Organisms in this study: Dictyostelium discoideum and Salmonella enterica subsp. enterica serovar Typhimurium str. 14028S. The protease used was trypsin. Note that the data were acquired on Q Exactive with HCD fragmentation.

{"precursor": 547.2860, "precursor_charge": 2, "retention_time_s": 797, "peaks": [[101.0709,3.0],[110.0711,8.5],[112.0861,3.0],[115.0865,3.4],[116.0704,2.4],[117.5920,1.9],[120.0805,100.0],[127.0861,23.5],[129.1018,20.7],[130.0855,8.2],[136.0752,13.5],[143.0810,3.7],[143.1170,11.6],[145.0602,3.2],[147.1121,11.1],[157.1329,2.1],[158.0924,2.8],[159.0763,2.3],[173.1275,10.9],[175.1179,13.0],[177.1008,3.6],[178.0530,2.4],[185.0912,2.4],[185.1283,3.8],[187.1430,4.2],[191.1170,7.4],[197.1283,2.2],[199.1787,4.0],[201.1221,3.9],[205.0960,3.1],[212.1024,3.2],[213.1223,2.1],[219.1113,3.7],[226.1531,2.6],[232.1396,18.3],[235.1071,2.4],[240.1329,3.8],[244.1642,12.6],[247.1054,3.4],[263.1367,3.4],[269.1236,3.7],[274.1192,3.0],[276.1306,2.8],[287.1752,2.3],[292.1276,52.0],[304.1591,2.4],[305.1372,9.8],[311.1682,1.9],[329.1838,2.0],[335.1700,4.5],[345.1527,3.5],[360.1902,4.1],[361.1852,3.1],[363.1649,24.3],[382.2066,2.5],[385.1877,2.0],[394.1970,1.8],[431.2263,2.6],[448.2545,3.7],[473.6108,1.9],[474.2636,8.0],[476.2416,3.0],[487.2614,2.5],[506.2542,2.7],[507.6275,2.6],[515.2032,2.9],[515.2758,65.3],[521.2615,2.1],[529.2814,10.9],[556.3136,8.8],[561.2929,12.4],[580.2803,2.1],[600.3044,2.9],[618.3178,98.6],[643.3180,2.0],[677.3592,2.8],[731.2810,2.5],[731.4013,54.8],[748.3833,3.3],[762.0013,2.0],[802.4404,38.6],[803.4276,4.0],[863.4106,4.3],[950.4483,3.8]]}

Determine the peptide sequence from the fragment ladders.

Since the precursor at m/z 547.2860 has charge 2+, its neutral mass is 1092.557 Da.

y ions, from the C-terminus, starting at water plus a proton (19.018):
y1 175.1179: +156.1001 = R
y2 232.1396: +57.0217 = G
y3 361.1852: +129.0456 = E
y4 474.2636: +113.0784 = L/I
y5 561.2929: +87.0293 = S
y6 618.3178: +57.0249 = G
y7 731.4013: +113.0835 = L/I
y8 802.4404: +71.0391 = A
Beyond the last y ion, up to the whole peptide (MH+): 291.12 = a gap that could be Q + Y

Stepping through the b ions from the N-terminus, beginning from a proton (1.007):
b2 145.0602: +144.0529 = a gap that could be G + S
b3 292.1276: +147.0674 = F
b4 363.1649: +71.0373 = A

These singly charged ions give only part of the sequence: [144.0529]FALGSLEGR. Leu and Ile weigh the same, so both are written L.

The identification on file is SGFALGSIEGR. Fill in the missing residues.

SG accounts for the 144.0529 gap (calc. 144.053).
Calculated mass 1092.556 Da; observed 1092.557 Da.

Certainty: almost certain, 99%
Interpreted peaks: 175.12 y1, 232.14 y2, 361.19 y3, 474.26 y4, 561.29 y5, 618.32 y6, 731.40 y7, 802.44 y8, 145.06 b2, 292.13 b3, 363.16 b4, 158.09 y1-17, 600.30 y6-18, 274.12 b3-18, 345.15 b4-18, 335.17 a4, 157.13 int(AL-28), 173.13 int(SI-28), 177.10 int(GF-28), 185.13 int(AL), 191.12 int(FA-28), 201.12 int(SI), 205.10 int(GF), 219.11 int(FA), 276.13 int(GFA), 112.09 R-17 immonium, 120.08 F immonium